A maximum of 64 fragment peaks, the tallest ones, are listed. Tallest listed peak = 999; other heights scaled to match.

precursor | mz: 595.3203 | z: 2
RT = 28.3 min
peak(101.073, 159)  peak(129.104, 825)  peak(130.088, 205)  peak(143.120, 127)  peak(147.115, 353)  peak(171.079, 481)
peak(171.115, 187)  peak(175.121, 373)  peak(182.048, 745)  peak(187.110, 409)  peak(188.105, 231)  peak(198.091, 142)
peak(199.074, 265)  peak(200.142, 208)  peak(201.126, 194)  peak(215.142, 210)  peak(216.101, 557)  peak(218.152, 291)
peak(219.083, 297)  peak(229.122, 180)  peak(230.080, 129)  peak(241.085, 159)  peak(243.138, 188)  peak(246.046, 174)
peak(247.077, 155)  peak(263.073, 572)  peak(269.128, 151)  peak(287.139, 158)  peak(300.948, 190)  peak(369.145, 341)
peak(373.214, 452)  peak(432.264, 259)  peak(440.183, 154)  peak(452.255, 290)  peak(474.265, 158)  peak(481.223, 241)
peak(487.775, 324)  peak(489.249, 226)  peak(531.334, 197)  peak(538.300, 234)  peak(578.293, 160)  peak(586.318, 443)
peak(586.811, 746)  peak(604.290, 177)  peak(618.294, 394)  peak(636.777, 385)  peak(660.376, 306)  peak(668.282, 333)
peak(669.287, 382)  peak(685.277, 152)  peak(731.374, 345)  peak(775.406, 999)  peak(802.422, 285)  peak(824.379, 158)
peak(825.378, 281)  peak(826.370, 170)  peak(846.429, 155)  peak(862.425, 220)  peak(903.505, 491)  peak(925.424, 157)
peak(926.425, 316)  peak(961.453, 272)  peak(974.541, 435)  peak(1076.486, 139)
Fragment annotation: 175.12 [y1+], 432.26 [y4+], 531.33 [y5+], 660.38 [y6+], 775.41 [y7+], 903.51 [y8+], 452.26 [y8++], 974.54 [y9+], 487.78 [y9++], 538.30 [y10++], 216.10 [b2+], 287.14 [b3+], 198.09 [b2-H2O+], 199.07 [b2-NH3+], 269.13 [b3-H2O+], 188.11 [a2+], 586.32 [precursor-H2O++], 586.81 [precursor-NH3++]
Plausible peptides: {"NTAKDEVSLGR": "99%"}
Modified residues: none | Mass error: +13.6 ppm | Backbone bonds with an ion: 8 of 10 | Source protein: Transcription elongation factor GreA (greA, A0A2R8A0Z4) | Organism: Carnobacterium divergens | Observed mass: 1188.626 Da | Residues the ladder does not order: S8-G10

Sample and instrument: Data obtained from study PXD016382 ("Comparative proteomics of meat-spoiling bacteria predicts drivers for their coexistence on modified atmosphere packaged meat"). Sample conditions: material: bacterial cells; medium: meat simulation medium; time: exponential growth phase. Digestion protease: trypsin. The fragmentation method was HCD, and the measurements were made on Q Exactive HF-X.